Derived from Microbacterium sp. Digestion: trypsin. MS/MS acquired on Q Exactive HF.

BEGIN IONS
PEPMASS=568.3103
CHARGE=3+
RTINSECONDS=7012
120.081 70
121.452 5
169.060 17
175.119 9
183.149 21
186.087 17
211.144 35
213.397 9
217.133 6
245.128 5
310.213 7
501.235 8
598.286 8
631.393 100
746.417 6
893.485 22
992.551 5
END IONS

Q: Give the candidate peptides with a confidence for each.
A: GQSDIPLVFDPFLVR
Est. probability: 0.99

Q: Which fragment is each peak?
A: F immonium = 120.081, b2-NH3+ = 169.060, y1+ = 175.119, internal IP-CO = 183.149, b2+ = 186.087, internal IP = 211.144, a3+ = 245.128, internal PLV = 310.213, b5+ = 501.235, b6+ = 598.286, y5+ = 631.393, y6+ = 746.417, y7+ = 893.485, y8+ = 992.551

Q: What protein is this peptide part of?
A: Histidine--tRNA ligase (hisS, A0A4Y4BCP7, Microbacterium maritypicum), residues 278 to 292.